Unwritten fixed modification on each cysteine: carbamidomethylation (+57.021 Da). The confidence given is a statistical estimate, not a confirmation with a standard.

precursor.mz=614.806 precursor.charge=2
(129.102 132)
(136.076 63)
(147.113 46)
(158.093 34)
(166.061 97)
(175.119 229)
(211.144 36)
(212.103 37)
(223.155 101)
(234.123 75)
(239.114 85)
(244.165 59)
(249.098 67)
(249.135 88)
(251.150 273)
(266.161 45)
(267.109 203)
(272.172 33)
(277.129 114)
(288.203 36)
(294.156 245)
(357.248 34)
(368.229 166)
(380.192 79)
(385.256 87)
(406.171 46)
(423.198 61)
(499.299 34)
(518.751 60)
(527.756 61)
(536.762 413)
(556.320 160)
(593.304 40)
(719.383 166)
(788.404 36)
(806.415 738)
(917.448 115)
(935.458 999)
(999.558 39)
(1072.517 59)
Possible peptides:
1. (carb)-LHESYGNPLR (confident)
Modified residues: carbamylation on the N-terminus | Source protein: YEATS domain-containing protein 4 (YEATS4, O95619) | Protein positions: 70-79 | Species: Homo sapiens
Ions assigned:
(129.102 132) a1
(136.076 63) imm(Y)
(147.113 46) ?
(158.093 34) y1-NH3
(166.061 97) ?
(175.119 229) y1
(211.144 36) PL internal
(212.103 37) NP internal
(223.155 101) ?
(234.123 75) ?
(239.114 85) HE-CO internal
(244.165 59) ?
(249.098 67) HE-H2O internal
(249.135 88) ?
(251.150 273) ?
(266.161 45) a2
(267.109 203) HE internal
(272.172 33) ?
(277.129 114) ?
(288.203 36) y2
(294.156 245) b2
(357.248 34) ?
(368.229 166) y3-NH3
(380.192 79) ?
(385.256 87) y3
(406.171 46) ?
(423.198 61) b3
(499.299 34) y4
(518.751 60) b9-H2O²⁺
(527.756 61) b9²⁺
(536.762 413) y9²⁺
(556.320 160) y5
(593.304 40) ?
(719.383 166) y6
(788.404 36) y7-H2O
(806.415 738) y7
(917.448 115) y8-H2O
(935.458 999) y8
(999.558 39) ?
(1072.517 59) y9

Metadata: Biological source: Homo sapiens. Experimental condition: clinical group: histologically normal; time: adult; material: CD4+ T cells; extract: basic reversed-phase peptide fractionation; method: basic reversed-phase fractionation, LTQ Orbitrap Elite; fraction: 05. Proteins were proteolysed with trypsin. Fragmentation was carried out by HCD.